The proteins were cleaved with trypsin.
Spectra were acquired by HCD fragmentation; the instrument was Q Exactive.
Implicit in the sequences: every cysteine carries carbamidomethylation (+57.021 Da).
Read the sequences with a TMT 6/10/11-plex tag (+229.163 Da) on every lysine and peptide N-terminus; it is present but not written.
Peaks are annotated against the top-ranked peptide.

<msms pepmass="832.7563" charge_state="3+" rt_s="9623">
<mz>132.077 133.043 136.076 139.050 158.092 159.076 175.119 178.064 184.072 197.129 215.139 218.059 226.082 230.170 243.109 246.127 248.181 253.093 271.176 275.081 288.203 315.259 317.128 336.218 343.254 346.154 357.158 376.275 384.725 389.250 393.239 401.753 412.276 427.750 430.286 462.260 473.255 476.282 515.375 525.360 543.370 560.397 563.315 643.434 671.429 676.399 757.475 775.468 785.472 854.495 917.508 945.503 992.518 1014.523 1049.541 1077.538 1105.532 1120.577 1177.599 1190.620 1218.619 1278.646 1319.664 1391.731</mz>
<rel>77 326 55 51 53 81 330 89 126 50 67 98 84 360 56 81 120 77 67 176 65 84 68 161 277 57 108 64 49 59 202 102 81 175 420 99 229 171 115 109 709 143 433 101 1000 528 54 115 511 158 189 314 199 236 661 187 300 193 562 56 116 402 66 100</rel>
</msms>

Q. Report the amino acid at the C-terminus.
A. R (arginine).

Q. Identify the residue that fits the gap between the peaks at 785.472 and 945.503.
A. The gap equals 160.031 and corresponds to cysteine (C) with carbamidomethylation, which has a residue mass of 160.031.

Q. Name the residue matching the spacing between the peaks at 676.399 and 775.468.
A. Delta = 99.069; match: valine (V) (residue mass 99.068).

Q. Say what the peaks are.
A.
  133.043 immonium C(cam)
  158.092 y1-NH3
  159.076 internal-TG
  175.119 y1
  197.129 internal-LT-H2O
  215.139 internal-LT
  218.059 internal-GC
  230.170 tag ion
  243.109 internal-QN
  271.176 y2-NH3
  275.081 internal-NC
  288.203 y2
  315.259 a1
  317.128 internal-CGV
  343.254 b1
  389.250 y3
  412.276 b2-H2O
  430.286 b2
  476.282 y4
  515.375 a3
  525.360 b3-H2O
  543.370 b3
  563.315 y5
  643.434 a4
  671.429 b4
  676.399 y6
  757.475 a5
  775.468 y7
  785.472 b5
  917.508 a6
  945.503 b6
  992.518 y9
  1049.541 y10
  1077.538 a7
  1105.532 b7
  1120.577 y11
  1177.599 y12
  1190.620 a8
  1218.619 b8
  1278.646 y13
  1319.664 b9
  1391.731 y14

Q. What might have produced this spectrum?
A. LSLQNCCLTGAGCGVLSSTLR
ID confidence: 0.99